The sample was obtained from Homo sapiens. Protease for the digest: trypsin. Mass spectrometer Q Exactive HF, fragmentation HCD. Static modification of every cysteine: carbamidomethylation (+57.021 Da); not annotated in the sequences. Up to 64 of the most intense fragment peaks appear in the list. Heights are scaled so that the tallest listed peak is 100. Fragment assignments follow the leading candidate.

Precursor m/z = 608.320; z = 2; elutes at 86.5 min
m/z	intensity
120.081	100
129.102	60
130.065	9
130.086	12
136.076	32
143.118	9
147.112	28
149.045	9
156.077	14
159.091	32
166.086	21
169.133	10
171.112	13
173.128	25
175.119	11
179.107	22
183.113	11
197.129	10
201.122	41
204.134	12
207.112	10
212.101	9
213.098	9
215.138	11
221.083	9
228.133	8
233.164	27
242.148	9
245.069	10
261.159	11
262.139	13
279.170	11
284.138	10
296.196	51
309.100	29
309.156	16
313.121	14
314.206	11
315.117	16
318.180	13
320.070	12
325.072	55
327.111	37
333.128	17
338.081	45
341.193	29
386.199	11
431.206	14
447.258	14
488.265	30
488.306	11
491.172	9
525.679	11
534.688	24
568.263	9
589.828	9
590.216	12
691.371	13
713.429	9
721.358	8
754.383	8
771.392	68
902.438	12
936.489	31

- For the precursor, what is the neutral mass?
  1214.625 Da, obtained as 2 × (m/z − 1.00728).

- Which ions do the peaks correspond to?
  y1+ 147.112 | y2+ 204.134 | y3+ 341.193 | y4+ 488.265 | y6+ 771.392 | y6++ 386.199 | y7+ 902.438 | b2+ 201.122 | b3+ 314.206 | y1-H2O+ 129.102 | y1-NH3+ 130.086 | b2-H2O+ 183.113 | b3-H2O+ 296.196 | a2+ 173.128 | int PWF 431.206 | int PWFH 568.263 | Imm-F 120.081 | Imm-W 159.091

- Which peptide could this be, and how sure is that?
  LSLMPWFHGK (99%)